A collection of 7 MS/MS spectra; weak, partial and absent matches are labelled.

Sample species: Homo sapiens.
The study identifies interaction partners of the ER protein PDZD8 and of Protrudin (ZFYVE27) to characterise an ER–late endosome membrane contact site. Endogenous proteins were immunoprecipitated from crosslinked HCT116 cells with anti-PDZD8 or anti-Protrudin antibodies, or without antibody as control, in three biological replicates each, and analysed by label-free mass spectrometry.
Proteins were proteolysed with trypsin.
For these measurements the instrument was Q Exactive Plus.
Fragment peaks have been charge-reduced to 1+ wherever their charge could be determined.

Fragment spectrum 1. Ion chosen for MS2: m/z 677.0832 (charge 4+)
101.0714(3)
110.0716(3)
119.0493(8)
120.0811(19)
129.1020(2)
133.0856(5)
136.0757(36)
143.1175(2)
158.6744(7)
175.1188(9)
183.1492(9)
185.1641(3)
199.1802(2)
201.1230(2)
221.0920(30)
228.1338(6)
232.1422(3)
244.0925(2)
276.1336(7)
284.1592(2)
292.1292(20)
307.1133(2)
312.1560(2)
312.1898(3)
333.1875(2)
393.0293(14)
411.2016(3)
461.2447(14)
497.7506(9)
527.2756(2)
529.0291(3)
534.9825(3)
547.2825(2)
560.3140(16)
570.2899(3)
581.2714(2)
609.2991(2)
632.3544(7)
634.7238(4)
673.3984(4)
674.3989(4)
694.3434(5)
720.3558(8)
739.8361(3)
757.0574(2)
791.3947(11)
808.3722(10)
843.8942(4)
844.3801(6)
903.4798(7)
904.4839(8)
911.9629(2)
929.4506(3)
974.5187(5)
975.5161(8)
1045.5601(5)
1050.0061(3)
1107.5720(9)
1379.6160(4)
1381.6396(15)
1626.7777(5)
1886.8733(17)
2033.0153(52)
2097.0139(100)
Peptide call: YGAFGLPITVAHVDGQTHM(+15.99)LFGSDR - 90%
Peak labels:
101.0714(3) "imm(Q)"
110.0716(3) "imm(H)"
119.0493(8) "none"
120.0811(19) "imm(F)"
129.1020(2) "none"
133.0856(5) "none"
136.0757(36) "imm(Y)"
143.1175(2) "none"
158.6744(7) "none"
175.1188(9) "y1"
183.1492(9) "none"
185.1641(3) "none"
199.1802(2) "none"
201.1230(2) "internal TV"
221.0920(30) "b2"
228.1338(6) "none"
232.1422(3) "none"
244.0925(2) "none"
276.1336(7) "internal GAF"
284.1592(2) "none"
292.1292(20) "b3"
307.1133(2) "none"
312.1560(2) "none"
312.1898(3) "internal PIT"
333.1875(2) "none"
393.0293(14) "none"
411.2016(3) "none"
461.2447(14) "none"
497.7506(9) "none"
527.2756(2) "none"
529.0291(3) "none"
534.9825(3) "none"
547.2825(2) "none"
560.3140(16) "none"
570.2899(3) "none"
581.2714(2) "y5"
609.2991(2) "b6"
632.3544(7) "none"
634.7238(4) "none"
673.3984(4) "none"
674.3989(4) "none"
694.3434(5) "y6"
720.3558(8) "none"
739.8361(3) "y13^2"
757.0574(2) "none"
791.3947(11) "none"
808.3722(10) "y14^2"
843.8942(4) "y15^2"
844.3801(6) "none"
903.4798(7) "none"
904.4839(8) "none"
911.9629(2) "none"
929.4506(3) "none"
974.5187(5) "none"
975.5161(8) "none"
1045.5601(5) "none"
1050.0061(3) "none"
1107.5720(9) "none"
1379.6160(4) "y12"
1381.6396(15) "none"
1626.7777(5) "none"
1886.8733(17) "y17"
2033.0153(52) "y19-64"
2097.0139(100) "y19"

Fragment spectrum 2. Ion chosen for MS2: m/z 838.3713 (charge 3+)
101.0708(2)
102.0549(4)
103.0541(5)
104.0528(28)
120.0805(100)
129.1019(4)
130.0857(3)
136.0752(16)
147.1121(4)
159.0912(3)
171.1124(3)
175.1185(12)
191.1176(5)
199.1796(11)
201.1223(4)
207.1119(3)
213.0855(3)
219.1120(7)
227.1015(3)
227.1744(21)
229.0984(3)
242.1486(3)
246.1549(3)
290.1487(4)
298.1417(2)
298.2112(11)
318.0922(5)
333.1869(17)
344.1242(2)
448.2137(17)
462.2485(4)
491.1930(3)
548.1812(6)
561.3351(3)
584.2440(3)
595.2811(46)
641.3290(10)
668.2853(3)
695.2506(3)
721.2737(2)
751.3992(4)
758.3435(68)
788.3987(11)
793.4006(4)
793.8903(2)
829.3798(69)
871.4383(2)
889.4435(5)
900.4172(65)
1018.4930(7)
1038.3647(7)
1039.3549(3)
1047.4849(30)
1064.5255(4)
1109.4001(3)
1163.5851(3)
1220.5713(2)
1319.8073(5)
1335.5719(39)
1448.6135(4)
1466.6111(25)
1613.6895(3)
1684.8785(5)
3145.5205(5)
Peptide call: LLAPDMFTESDDMFAAYFDSAR - 99%
Peak labels:
101.0708(2) "none"
102.0549(4) "imm(E)"
103.0541(5) "none"
104.0528(28) "imm(M)"
120.0805(100) "imm(F)"
129.1019(4) "none"
130.0857(3) "none"
136.0752(16) "imm(Y)"
147.1121(4) "none"
159.0912(3) "none"
171.1124(3) "none"
175.1185(12) "y1"
191.1176(5) "internal FA-28"
199.1796(11) "a2"
201.1223(4) "none"
207.1119(3) "none"
213.0855(3) "internal PD"
219.1120(7) "internal FA"
227.1015(3) "none"
227.1744(21) "b2"
229.0984(3) "none"
242.1486(3) "none"
246.1549(3) "y2"
290.1487(4) "internal FAA"
298.1417(2) "y5^2"
298.2112(11) "b3"
318.0922(5) "internal SDD"
333.1869(17) "y3"
344.1242(2) "internal PDM"
448.2137(17) "y4"
462.2485(4) "none"
491.1930(3) "internal PDMF"
548.1812(6) "none"
561.3351(3) "none"
584.2440(3) "none"
595.2811(46) "y5"
641.3290(10) "b6"
668.2853(3) "none"
695.2506(3) "none"
721.2737(2) "none"
751.3992(4) "none"
758.3435(68) "y6"
788.3987(11) "b7"
793.4006(4) "none"
793.8903(2) "none"
829.3798(69) "y7"
871.4383(2) "b8-18"
889.4435(5) "b8"
900.4172(65) "y8"
1018.4930(7) "b9"
1038.3647(7) "none"
1039.3549(3) "none"
1047.4849(30) "y9"
1064.5255(4) "none"
1109.4001(3) "none"
1163.5851(3) "none"
1220.5713(2) "none"
1319.8073(5) "none"
1335.5719(39) "b12"
1448.6135(4) "b13-18"
1466.6111(25) "b13"
1613.6895(3) "b14"
1684.8785(5) "none"
3145.5205(5) "none"

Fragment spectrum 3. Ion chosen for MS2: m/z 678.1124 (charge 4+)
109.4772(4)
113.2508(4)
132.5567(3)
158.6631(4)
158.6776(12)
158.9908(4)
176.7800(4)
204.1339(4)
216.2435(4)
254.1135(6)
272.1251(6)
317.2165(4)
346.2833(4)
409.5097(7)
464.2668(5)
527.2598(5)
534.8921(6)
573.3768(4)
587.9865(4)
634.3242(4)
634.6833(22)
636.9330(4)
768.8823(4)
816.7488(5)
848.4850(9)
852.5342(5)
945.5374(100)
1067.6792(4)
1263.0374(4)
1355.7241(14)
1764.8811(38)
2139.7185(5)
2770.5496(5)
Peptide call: (+42.01)-ASASGAMAKHEQILVLDPPTDLKFK - 60%
Peak labels:
109.4772(4) "none"
113.2508(4) "none"
132.5567(3) "none"
158.6631(4) "none"
158.6776(12) "none"
158.9908(4) "none"
176.7800(4) "none"
204.1339(4) "none"
216.2435(4) "none"
254.1135(6) "b3-18"
272.1251(6) "b3"
317.2165(4) "none"
346.2833(4) "none"
409.5097(7) "none"
464.2668(5) "y8-18^2"
527.2598(5) "none"
534.8921(6) "none"
573.3768(4) "none"
587.9865(4) "none"
634.3242(4) "none"
634.6833(22) "none"
636.9330(4) "none"
768.8823(4) "b15^2"
816.7488(5) "none"
848.4850(9) "y7"
852.5342(5) "none"
945.5374(100) "y8"
1067.6792(4) "none"
1263.0374(4) "none"
1355.7241(14) "none"
1764.8811(38) "b17"
2139.7185(5) "none"
2770.5496(5) "none"

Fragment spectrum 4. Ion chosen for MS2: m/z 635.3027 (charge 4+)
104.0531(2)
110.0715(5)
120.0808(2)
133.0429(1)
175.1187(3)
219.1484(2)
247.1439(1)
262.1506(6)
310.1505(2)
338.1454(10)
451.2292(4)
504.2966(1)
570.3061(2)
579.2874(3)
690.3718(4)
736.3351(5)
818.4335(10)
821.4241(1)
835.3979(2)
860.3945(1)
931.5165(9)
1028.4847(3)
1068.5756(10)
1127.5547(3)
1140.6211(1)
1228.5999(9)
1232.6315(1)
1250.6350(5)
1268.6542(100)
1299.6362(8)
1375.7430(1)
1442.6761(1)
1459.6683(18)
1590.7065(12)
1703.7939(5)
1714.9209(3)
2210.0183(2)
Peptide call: VFM(+15.99)LNDVLMC(+57.02)ATVSSRPSHDSR - 99%
Peak labels:
104.0531(2) "imm(M)"
110.0715(5) "imm(H)"
120.0808(2) "imm(F)"
133.0429(1) "imm(C(cam))"
175.1187(3) "y1"
219.1484(2) "a2"
247.1439(1) "b2"
262.1506(6) "y2"
310.1505(2) "none"
338.1454(10) "none"
451.2292(4) "none"
504.2966(1) "none"
570.3061(2) "none"
579.2874(3) "none"
690.3718(4) "none"
736.3351(5) "b6"
818.4335(10) "none"
821.4241(1) "none"
835.3979(2) "b7"
860.3945(1) "none"
931.5165(9) "none"
1028.4847(3) "y9"
1068.5756(10) "none"
1127.5547(3) "y10"
1140.6211(1) "none"
1228.5999(9) "y11"
1232.6315(1) "none"
1250.6350(5) "none"
1268.6542(100) "none"
1299.6362(8) "y12"
1375.7430(1) "none"
1442.6761(1) "none"
1459.6683(18) "y13"
1590.7065(12) "y14"
1703.7939(5) "y15"
1714.9209(3) "none"
2210.0183(2) "none"

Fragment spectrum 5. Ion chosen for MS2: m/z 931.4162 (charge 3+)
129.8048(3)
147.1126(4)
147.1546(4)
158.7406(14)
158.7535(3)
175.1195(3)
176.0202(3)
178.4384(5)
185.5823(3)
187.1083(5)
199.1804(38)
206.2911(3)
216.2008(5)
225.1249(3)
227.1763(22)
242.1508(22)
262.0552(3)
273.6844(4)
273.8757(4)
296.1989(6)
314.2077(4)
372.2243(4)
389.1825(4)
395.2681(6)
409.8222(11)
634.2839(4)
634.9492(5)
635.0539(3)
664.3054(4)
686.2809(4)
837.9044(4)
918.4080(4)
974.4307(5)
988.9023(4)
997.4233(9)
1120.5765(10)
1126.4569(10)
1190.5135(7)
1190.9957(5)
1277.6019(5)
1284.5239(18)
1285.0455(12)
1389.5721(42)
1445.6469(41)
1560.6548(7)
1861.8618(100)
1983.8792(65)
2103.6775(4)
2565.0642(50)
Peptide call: LISVEQEC(+57.02)C(+57.02)LDPTSQTNC(+57.02)FHEPK - 90%
Peak labels:
129.8048(3) "none"
147.1126(4) "y1"
147.1546(4) "none"
158.7406(14) "none"
158.7535(3) "none"
175.1195(3) "none"
176.0202(3) "none"
178.4384(5) "none"
185.5823(3) "none"
187.1083(5) "y3^2"
199.1804(38) "a2"
206.2911(3) "none"
216.2008(5) "none"
225.1249(3) "none"
227.1763(22) "b2"
242.1508(22) "none"
262.0552(3) "none"
273.6844(4) "none"
273.8757(4) "none"
296.1989(6) "b3-18"
314.2077(4) "b3"
372.2243(4) "none"
389.1825(4) "none"
395.2681(6) "b4-18"
409.8222(11) "none"
634.2839(4) "none"
634.9492(5) "none"
635.0539(3) "none"
664.3054(4) "none"
686.2809(4) "none"
837.9044(4) "none"
918.4080(4) "none"
974.4307(5) "none"
988.9023(4) "y16-17^2"
997.4233(9) "y16^2"
1120.5765(10) "none"
1126.4569(10) "none"
1190.5135(7) "none"
1190.9957(5) "none"
1277.6019(5) "none"
1284.5239(18) "none"
1285.0455(12) "none"
1389.5721(42) "none"
1445.6469(41) "y12"
1560.6548(7) "y13"
1861.8618(100) "b16"
1983.8792(65) "none"
2103.6775(4) "none"
2565.0642(50) "none"

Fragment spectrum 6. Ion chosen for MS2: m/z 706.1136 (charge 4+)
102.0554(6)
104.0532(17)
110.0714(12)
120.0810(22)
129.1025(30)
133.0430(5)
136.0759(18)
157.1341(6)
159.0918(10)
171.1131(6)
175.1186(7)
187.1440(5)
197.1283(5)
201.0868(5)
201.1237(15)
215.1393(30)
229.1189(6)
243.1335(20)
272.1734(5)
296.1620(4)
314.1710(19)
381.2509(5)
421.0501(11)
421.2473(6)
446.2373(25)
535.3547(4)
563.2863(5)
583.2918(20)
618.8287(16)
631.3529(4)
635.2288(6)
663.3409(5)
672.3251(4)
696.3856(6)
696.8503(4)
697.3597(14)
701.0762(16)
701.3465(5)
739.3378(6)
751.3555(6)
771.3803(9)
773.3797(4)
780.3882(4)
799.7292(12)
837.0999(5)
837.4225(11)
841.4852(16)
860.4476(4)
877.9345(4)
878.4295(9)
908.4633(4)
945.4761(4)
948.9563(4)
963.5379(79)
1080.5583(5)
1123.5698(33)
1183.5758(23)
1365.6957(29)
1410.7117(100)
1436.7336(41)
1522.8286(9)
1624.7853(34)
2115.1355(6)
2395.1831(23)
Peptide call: ELALGSNKLGDVGMAELC(+57.02)PGLLHPSSR - 99%
Peak labels:
102.0554(6) "a1"
104.0532(17) "imm(M)"
110.0714(12) "imm(H)"
120.0810(22) "none"
129.1025(30) "none"
133.0430(5) "imm(C(cam))"
136.0759(18) "none"
157.1341(6) "none"
159.0918(10) "none"
171.1131(6) "internal LG"
175.1186(7) "y1"
187.1440(5) "none"
197.1283(5) "none"
201.0868(5) "internal AE"
201.1237(15) "none"
215.1393(30) "a2"
229.1189(6) "none"
243.1335(20) "b2"
272.1734(5) "none"
296.1620(4) "b3-18"
314.1710(19) "b3"
381.2509(5) "internal PGLL"
421.0501(11) "none"
421.2473(6) "none"
446.2373(25) "y4"
535.3547(4) "none"
563.2863(5) "none"
583.2918(20) "y5"
618.8287(16) "y11^2"
631.3529(4) "none"
635.2288(6) "none"
663.3409(5) "none"
672.3251(4) "none"
696.3856(6) "y6"
696.8503(4) "none"
697.3597(14) "none"
701.0762(16) "none"
701.3465(5) "none"
739.3378(6) "none"
751.3555(6) "none"
771.3803(9) "none"
773.3797(4) "none"
780.3882(4) "none"
799.7292(12) "none"
837.0999(5) "none"
837.4225(11) "none"
841.4852(16) "none"
860.4476(4) "y25^3"
877.9345(4) "none"
878.4295(9) "none"
908.4633(4) "none"
945.4761(4) "none"
948.9563(4) "none"
963.5379(79) "y9"
1080.5583(5) "b11-18"
1123.5698(33) "y10"
1183.5758(23) "none"
1365.6957(29) "y12"
1410.7117(100) "none"
1436.7336(41) "y13"
1522.8286(9) "none"
1624.7853(34) "y15"
2115.1355(6) "none"
2395.1831(23) "y23"

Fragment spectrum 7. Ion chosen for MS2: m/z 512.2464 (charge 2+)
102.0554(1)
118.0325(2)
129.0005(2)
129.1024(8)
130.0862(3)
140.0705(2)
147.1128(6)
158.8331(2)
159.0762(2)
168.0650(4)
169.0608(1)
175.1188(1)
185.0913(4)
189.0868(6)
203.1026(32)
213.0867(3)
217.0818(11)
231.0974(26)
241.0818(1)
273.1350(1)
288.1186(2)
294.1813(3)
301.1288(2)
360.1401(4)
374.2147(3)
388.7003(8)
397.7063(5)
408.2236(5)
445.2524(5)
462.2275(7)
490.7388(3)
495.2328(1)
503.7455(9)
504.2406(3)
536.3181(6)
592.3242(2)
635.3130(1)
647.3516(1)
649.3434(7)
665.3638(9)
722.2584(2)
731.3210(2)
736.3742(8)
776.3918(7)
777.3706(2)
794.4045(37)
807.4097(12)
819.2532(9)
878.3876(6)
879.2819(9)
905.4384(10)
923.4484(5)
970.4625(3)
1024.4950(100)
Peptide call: SEASGFAGAAR - 90%
Peak labels:
102.0554(1) "imm(E)"
118.0325(2) "none"
129.0005(2) "none"
129.1024(8) "none"
130.0862(3) "none"
140.0705(2) "none"
147.1128(6) "none"
158.8331(2) "none"
159.0762(2) "none"
168.0650(4) "none"
169.0608(1) "none"
175.1188(1) "y1"
185.0913(4) "none"
189.0868(6) "a2"
203.1026(32) "none"
213.0867(3) "none"
217.0818(11) "b2"
231.0974(26) "none"
241.0818(1) "none"
273.1350(1) "none"
288.1186(2) "b3"
294.1813(3) "none"
301.1288(2) "none"
360.1401(4) "none"
374.2147(3) "y4"
388.7003(8) "none"
397.7063(5) "none"
408.2236(5) "none"
445.2524(5) "y5"
462.2275(7) "none"
490.7388(3) "none"
495.2328(1) "none"
503.7455(9) "none"
504.2406(3) "none"
536.3181(6) "none"
592.3242(2) "y6"
635.3130(1) "none"
647.3516(1) "none"
649.3434(7) "y7"
665.3638(9) "none"
722.2584(2) "none"
731.3210(2) "none"
736.3742(8) "y8"
776.3918(7) "none"
777.3706(2) "none"
794.4045(37) "none"
807.4097(12) "y9"
819.2532(9) "none"
878.3876(6) "none"
879.2819(9) "none"
905.4384(10) "none"
923.4484(5) "none"
970.4625(3) "none"
1024.4950(100) "none"